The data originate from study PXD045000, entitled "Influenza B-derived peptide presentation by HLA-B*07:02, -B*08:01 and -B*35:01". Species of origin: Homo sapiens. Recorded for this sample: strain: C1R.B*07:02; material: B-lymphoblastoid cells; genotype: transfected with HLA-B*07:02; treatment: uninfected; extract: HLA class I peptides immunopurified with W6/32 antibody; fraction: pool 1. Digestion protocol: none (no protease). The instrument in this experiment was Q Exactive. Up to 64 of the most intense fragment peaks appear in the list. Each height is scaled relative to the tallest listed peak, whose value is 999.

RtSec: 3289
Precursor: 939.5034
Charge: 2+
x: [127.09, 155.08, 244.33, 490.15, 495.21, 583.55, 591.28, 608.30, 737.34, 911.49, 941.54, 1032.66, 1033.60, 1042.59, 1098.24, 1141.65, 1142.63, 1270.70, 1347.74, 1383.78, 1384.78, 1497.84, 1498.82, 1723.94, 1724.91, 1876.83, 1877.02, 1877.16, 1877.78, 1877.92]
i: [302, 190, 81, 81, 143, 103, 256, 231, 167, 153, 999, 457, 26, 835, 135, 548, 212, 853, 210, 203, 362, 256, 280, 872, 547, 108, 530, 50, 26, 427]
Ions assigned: y9 941.54; y10 +T 1042.59; y11 +V 1141.65; y12 +E 1270.70; y13 +I 1383.78; y14 +N 1497.84; y16 +PE 1723.94; b2 +GP 155.08; b5 +PEN 495.21; b6 +I 608.30; b7 +E 737.34; b6-17 591.28; a2 127.09
Match: GPPENIEVTPGEGSLIIR, probability 0.90
Molecular formula: C82H136N22O28; Intensity explained: 61%; Bond coverage: 7 of 17; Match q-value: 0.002; Taxon: Homo sapiens; Measured neutral mass: 1876.992 Da; Stretches of unproven order: G1-P2, P3-E4, P10-R18